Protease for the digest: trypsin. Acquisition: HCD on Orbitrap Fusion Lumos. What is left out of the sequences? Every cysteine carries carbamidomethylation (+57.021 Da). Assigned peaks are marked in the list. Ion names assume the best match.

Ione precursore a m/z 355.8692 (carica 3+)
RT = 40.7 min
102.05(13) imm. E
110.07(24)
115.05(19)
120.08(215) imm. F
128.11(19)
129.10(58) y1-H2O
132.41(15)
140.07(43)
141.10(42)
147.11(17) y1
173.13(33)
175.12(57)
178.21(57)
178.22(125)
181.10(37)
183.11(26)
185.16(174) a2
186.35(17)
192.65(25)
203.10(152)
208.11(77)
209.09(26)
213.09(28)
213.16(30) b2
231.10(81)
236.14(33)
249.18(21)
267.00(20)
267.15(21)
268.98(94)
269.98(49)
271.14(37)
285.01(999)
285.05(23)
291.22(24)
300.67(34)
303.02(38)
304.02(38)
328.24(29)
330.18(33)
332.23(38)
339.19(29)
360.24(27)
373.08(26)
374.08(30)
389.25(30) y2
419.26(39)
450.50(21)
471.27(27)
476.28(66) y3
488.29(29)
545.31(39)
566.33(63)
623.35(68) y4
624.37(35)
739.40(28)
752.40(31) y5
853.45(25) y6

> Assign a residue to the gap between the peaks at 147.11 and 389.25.
The match is lysine (K) with a diglycine remnant of ubiquitin: gap 242.14, residue mass 242.14.

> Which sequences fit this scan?
LVTEFSK[+114.0429]K (confident)

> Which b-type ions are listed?
b2.